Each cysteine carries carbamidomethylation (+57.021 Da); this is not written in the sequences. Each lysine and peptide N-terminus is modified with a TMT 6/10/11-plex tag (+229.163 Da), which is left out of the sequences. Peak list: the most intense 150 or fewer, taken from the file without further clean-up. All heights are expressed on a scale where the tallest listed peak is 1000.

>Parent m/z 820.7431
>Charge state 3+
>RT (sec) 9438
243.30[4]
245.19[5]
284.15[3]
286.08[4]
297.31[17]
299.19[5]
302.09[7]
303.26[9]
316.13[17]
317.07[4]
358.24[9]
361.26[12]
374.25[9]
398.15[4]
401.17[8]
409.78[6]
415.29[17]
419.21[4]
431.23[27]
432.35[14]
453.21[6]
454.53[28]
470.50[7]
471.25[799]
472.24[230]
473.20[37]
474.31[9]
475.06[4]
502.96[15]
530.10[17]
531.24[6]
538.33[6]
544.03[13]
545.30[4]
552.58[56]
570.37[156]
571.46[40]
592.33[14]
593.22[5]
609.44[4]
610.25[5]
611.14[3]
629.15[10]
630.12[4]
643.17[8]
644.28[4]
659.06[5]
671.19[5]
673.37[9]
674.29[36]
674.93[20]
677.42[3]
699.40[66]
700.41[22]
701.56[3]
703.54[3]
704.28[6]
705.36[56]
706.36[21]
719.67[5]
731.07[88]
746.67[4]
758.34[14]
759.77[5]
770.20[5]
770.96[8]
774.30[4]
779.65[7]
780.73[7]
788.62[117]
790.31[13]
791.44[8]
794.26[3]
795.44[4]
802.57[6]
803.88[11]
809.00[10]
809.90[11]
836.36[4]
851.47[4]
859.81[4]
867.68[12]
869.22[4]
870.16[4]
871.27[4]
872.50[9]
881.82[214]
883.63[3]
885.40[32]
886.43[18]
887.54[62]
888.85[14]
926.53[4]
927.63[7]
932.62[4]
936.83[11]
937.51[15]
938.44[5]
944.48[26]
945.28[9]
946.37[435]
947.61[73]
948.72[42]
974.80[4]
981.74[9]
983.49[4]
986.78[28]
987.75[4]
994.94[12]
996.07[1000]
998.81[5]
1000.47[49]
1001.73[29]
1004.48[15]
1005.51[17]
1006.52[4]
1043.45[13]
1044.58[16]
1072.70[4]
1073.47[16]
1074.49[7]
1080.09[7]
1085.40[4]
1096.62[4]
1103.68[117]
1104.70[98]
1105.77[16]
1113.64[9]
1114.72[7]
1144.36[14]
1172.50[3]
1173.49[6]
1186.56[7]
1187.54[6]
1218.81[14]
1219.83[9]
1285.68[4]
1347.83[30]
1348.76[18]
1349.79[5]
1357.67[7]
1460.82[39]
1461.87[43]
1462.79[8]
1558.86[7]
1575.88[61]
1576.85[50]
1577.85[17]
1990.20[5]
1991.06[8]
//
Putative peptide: MACLLEGVDELDWEVPAQR
Match probability: 0.99
Monoisotopic mass: 2459.2028 Da | Backbone bonds with an ion: 8 of 18 | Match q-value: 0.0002 | Neutral mass: 2459.207 Da | Residues the ladder does not order: M1-L4, L5-V8, D9-E10, P16-R19
Labelled peaks: 471.25 -> y4; 946.37 -> b14 2+; 472.24 -> y4 13C; 881.82 -> b13 2+; 570.37 -> y5; 1103.68 -> b8; 788.62 -> b12 2+; 1104.70 -> b8 13C; 731.07 -> b11 2+; 699.40 -> y6; 1575.88 -> b12; 705.36 -> b4; 1576.85 -> b12 13C; 1000.47 -> y8; 1461.87 -> b11 13C; 571.46 -> y5 13C; 1460.82 -> b11; 674.29 -> b10 2+; 885.40 -> y7; 1347.83 -> b10; 700.41 -> y6 13C; 706.36 -> b4 13C; 886.43 -> y7 13C; 1348.76 -> b10 13C

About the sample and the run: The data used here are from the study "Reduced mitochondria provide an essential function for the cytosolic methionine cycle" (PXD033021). Sample origin: Paratrimastix pyriformis. Sample details: material: cells; tmt channels: differential centrifugation subcellular fractions (LOPIT). The proteins were cleaved with trypsin. Instrument = Orbitrap Fusion; fragmentation = CID. Expect fragment mass errors of up to 0.5 m/z.